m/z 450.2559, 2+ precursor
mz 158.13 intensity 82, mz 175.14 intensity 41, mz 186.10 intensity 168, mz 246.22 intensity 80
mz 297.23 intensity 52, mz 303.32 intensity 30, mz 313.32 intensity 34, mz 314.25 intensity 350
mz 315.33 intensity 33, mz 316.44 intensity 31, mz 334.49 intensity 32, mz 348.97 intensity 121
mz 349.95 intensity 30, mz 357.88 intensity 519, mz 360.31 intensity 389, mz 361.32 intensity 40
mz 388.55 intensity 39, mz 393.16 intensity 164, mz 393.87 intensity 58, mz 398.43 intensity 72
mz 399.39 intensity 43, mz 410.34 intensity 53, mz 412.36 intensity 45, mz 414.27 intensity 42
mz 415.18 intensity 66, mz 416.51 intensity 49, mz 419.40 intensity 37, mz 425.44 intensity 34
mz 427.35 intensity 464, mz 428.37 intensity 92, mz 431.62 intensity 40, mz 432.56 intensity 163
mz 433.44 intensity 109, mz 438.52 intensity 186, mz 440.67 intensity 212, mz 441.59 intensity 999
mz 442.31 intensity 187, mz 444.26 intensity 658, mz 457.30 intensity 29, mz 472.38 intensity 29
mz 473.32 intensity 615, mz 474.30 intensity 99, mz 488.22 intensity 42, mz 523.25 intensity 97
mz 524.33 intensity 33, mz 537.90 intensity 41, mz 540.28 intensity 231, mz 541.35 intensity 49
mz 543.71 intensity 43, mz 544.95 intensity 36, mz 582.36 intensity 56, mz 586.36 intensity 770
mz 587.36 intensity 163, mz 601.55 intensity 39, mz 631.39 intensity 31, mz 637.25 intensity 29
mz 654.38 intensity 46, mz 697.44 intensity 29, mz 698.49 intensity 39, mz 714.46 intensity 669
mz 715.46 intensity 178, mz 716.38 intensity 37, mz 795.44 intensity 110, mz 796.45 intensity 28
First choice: NAQLLNAR 99%
Modified residues: none
Molecular formula: C37H66N14O12
Intensity explained: 68%
Backbone bonds with an ion: 7 of 7
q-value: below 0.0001
Protein: Coiled-coil-helix-coiled-coil-helix domain-containing protein 3, mitochondrial (A0A8W8MPJ6)
Protein's organism: Magallana gigas
Precursor neutral mass: 898.497 Da
Stretches of unproven order: none
Assignments:
441.59,precursor-H2O++
586.36,y5
714.46,y6
473.32,y4
357.88,y6++
427.35,b4
360.31,y3
314.25,b3
540.28,b5
715.46,y6 M+1
186.10,b2
393.16,y7++
587.36,y5 M+1
474.30,y4 M+1
523.25,b5-NH3
428.37,b4 M+1
158.13,a2 or y1-NH3
246.22,y2
410.34,b4-NH3
297.23,b3-NH3
541.35,b5 M+1
654.38,b6
175.14,y1
361.32,y3 M+1
524.33,b5-NH3 M+1

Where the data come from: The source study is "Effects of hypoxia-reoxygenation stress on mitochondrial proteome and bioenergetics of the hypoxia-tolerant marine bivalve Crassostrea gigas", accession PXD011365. Organism: Magallana gigas. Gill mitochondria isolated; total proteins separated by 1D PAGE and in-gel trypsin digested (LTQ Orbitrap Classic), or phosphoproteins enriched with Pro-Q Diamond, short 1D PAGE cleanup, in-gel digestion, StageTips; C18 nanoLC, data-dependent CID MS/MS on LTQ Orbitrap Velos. Conditions of this sample: material: gill mitochondria; extract: phosphoprotein-enriched mitochondrial proteins. Protein cleavage by trypsin. Fragment masses are of low resolution, good to about 0.5 m/z.